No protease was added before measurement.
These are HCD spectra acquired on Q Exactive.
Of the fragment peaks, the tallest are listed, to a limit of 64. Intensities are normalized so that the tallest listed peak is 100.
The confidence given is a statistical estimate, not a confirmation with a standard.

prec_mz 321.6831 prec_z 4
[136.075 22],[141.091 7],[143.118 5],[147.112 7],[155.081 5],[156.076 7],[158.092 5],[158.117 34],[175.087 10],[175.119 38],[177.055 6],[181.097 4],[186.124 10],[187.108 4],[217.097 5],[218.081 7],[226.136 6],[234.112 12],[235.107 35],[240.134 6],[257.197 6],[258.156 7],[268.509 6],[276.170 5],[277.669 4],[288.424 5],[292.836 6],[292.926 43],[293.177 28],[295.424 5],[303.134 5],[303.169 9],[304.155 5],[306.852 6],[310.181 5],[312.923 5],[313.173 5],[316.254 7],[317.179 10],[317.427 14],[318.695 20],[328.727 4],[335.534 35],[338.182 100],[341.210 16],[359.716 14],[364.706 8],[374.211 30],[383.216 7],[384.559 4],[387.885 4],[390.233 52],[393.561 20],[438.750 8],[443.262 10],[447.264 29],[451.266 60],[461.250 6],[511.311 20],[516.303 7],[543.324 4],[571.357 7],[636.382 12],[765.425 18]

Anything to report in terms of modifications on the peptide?
Modifications to report: none.

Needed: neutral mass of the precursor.
That works out to 1282.703 Da: (m/z − 1.00728) × 4.

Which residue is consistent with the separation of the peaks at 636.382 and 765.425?
For a gap of 129.043, the match is glutamate (E), with residue mass 129.043.

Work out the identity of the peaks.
{"y1 +R": 175.119, "y2 +Y": 338.182, "y3 +I": 451.266, "y3 2+": 226.136, "y5 +GK": 636.382, "y5 2+": 318.695, "y6 +E": 765.425, "y6 2+": 383.216, "y7 2+ +K": 447.264, "y8 2+ +K": 511.311, "y8 3+": 341.210, "y9 3+ +F": 390.233, "y9 4+": 292.926, "y1-NH3": 158.092, "y5-NH3 2+": 310.181, "y6-H2O 2+": 374.211, "y7-NH3 2+": 438.750, "a2": 235.107, "prec-H2O 4+": 317.179, "prec-NH3 4+": 317.427, "internal GK": 186.124, "internal KK": 257.197, "internal FK": 276.170, "internal KKEG": 443.262, "Y immonium": 136.075, "y9 4+ isotope": 293.177}

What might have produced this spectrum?
DFKKEGKIYR
Conf.: confident, 99%
Runners-up: none